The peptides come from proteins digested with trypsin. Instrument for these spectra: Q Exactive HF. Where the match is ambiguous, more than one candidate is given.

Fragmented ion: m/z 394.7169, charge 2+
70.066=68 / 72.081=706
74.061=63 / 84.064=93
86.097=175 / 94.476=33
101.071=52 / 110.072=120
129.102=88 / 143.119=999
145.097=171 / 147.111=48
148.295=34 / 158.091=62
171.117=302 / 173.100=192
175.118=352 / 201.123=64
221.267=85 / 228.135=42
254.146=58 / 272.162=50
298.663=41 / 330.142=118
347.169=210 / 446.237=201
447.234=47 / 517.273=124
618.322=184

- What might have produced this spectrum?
  - AVTAVGDR, firm

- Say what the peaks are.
  a2 at 143.119 | immonium V at 72.081 | y1 at 175.118 | y3 at 347.169 | y4 at 446.237 | y6 at 618.322 | y5 at 517.273 | y3-NH3 at 330.142 | int(VT) at 201.123 | immonium T at 74.061 | y1-NH3 at 158.091 | b3-H2O at 254.146 | b3 at 272.162 | int(AVG) at 228.135

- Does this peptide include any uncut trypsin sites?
  None present.

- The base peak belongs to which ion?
  Identity of m/z 143.119: a2 - the first 2 residues (AV), charge 1+, minus CO.

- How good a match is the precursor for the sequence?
  Referenced to the computed m/z of 394.7167, the error is +0.5 ppm.